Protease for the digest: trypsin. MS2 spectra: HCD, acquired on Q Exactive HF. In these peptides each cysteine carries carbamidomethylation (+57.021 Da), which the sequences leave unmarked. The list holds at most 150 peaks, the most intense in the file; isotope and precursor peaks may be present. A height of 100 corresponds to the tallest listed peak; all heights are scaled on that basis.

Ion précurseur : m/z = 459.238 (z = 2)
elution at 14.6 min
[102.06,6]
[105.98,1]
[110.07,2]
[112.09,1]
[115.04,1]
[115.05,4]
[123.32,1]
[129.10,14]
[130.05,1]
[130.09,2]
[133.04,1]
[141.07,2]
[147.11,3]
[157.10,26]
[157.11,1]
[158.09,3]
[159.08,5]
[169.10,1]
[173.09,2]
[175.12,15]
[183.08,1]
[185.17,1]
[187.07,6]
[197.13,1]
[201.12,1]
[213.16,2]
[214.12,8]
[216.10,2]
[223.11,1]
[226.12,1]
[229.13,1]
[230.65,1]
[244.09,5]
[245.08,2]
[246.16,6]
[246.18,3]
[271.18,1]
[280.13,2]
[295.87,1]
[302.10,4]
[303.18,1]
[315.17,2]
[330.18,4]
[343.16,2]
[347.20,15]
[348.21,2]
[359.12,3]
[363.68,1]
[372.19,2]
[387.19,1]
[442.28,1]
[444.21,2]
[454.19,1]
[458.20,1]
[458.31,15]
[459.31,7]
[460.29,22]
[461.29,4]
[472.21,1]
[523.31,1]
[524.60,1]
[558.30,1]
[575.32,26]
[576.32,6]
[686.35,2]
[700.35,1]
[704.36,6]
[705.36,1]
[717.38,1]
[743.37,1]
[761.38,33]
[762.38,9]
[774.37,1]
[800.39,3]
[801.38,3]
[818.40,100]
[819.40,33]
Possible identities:
- VGGEDITAR [very high]
Modifications: none; Formula: C37H64N12O15; Calculated monoisotopic mass: 916.4614 Da; Share of listed intensity explained: 80%; Bonds covered: 8 of 8; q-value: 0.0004; Order not fixed by the main ion series: none
Fragment matches: y1 (175.12) | y2 (246.16) | y3 (347.20) | y4++ (230.65) | y5 (575.32) | y6 (704.36) | y7 (761.38) | y8 (818.40) | b2 (157.10) | b3 (214.12) | b4 (343.16) | y1-H2O (157.11) | y1-NH3 (158.09) | y2-NH3 (229.13) | y3-NH3 (330.18) | y4-H2O (442.28) | y6-H2O (686.35) | y7-H2O++ (372.19) | y8-H2O (800.39) | y8-NH3 (801.38) | a2 (129.10) | a4 (315.17) | GG internal (115.05) | GE-CO internal (159.08) | TA internal (173.09) | GE internal (187.07) | GGE internal (244.09) | ED internal (245.08) | GED internal (302.10) | GGED internal (359.12) | imm. E (102.06) | imm. R-NH3 (112.09) | y3 iso1 (348.21) | y5 iso1 (576.32) | y6 iso1 (705.36) | y7 iso1 (762.38) | y8 iso1 (819.40)